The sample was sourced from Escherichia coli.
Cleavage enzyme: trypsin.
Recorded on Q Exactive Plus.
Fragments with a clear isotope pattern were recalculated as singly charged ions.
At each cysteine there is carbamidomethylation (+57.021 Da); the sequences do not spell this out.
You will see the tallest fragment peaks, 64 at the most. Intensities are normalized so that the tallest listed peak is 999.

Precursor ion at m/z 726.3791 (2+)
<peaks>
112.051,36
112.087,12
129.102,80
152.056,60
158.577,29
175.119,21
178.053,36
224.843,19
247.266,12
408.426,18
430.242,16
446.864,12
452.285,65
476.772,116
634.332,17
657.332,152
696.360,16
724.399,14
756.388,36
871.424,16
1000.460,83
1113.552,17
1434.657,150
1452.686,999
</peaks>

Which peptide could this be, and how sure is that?
[-17.0265]-QVKIEDVPQEQR
Chance of being right: 99%

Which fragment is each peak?
- 112.087: R-NH3 immonium
- 175.119: y1
- 452.285: b4
- 657.332: y5
- 696.360: b6
- 756.388: y6
- 871.424: y7
- 1000.460: y8
- 1113.552: y9

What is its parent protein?
Phosphoenolpyruvate synthase (ppsA, P23538), residues 278 to 289.